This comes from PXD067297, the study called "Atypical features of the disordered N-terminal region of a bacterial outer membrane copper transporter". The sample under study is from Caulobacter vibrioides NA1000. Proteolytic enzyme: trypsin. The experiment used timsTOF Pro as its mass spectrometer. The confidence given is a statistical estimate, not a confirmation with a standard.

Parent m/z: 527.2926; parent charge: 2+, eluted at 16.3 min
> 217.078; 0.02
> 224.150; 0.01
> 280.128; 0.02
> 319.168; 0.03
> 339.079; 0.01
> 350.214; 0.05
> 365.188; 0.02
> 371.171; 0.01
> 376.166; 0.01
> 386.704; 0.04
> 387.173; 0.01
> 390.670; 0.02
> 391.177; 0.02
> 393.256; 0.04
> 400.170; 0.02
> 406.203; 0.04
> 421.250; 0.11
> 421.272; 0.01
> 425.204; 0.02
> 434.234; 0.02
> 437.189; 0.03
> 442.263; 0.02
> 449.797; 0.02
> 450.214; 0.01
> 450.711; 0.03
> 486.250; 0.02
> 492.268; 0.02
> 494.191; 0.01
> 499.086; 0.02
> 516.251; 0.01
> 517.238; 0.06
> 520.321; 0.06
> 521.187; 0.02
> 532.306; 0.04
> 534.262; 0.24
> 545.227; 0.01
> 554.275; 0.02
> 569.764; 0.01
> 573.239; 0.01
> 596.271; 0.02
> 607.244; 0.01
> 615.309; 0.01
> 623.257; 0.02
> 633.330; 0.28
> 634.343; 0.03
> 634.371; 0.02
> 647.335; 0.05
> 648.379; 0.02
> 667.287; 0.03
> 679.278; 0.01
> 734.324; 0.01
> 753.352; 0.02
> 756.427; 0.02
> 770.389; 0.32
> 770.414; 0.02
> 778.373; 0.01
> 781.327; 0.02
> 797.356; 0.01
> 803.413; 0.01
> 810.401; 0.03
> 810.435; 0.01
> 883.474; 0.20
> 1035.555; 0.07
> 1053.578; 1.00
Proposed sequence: AVIHVQSSGR - near certain
Observed mass: 1052.571 Da
Assigned peaks: parent 1053.578; y7 770.389; y6 633.330; y5 534.262; y8 883.474; b4 421.250; y5-17 517.238; b5 520.321; internal-VIH 350.214; y4 406.203; a4 393.256; y3 319.168; b6 648.379; y7-17 753.352; y6-18 615.309; y5-18 516.251